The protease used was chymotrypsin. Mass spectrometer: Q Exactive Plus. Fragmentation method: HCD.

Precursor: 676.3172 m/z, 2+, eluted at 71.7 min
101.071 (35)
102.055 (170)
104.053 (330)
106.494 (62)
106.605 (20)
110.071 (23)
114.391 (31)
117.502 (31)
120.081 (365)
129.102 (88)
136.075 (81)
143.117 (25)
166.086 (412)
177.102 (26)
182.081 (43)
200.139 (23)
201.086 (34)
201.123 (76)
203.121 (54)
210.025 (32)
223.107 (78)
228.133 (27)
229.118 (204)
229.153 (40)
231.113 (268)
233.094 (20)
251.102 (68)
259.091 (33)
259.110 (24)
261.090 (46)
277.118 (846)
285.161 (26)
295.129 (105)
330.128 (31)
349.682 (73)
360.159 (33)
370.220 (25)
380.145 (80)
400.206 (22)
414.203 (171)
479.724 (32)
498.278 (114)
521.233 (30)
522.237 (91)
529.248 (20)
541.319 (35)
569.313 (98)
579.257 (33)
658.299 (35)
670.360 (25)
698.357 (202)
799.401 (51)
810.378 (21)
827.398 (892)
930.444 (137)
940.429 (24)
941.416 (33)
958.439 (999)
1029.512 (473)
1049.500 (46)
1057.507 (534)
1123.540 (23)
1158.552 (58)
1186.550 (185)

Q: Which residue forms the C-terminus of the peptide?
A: F (phenylalanine).

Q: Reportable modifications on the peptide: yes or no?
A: No.

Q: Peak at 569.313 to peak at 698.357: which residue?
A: Gap: 129.044 | Match: glutamate (E) | Residue mass: 129.043

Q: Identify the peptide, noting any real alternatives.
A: RNVQAEEMVEF
Match confidence: 99%

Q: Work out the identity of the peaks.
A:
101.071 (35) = immonium Q
102.055 (170) = immonium E
104.053 (330) = immonium M
106.494 (62) = none
106.605 (20) = none
110.071 (23) = none
114.391 (31) = none
117.502 (31) = none
120.081 (365) = immonium F
129.102 (88) = none
136.075 (81) = none
143.117 (25) = none
166.086 (412) = y1
177.102 (26) = none
182.081 (43) = none
200.139 (23) = internal VQ-28
201.086 (34) = internal AE
201.123 (76) = internal VE-28
203.121 (54) = none
210.025 (32) = none
223.107 (78) = none
228.133 (27) = internal VQ
229.118 (204) = internal VE
229.153 (40) = none
231.113 (268) = none
233.094 (20) = internal EM-28
251.102 (68) = none
259.091 (33) = internal EE
259.110 (24) = none
261.090 (46) = internal EM
277.118 (846) = y2-18
285.161 (26) = b5^2
295.129 (105) = y2
330.128 (31) = internal AEE
349.682 (73) = b6^2
360.159 (33) = internal EMV
370.220 (25) = b3
380.145 (80) = none
400.206 (22) = none
414.203 (171) = b7^2
479.724 (32) = b8^2
498.278 (114) = b4
521.233 (30) = none
522.237 (91) = none
529.248 (20) = none
541.319 (35) = a5
569.313 (98) = b5
579.257 (33) = none
658.299 (35) = none
670.360 (25) = a6
698.357 (202) = b6
799.401 (51) = a7
810.378 (21) = b7-17
827.398 (892) = b7
930.444 (137) = a8
940.429 (24) = b8-18
941.416 (33) = b8-17
958.439 (999) = b8
1029.512 (473) = a9
1049.500 (46) = none
1057.507 (534) = b9
1123.540 (23) = none
1158.552 (58) = a10
1186.550 (185) = b10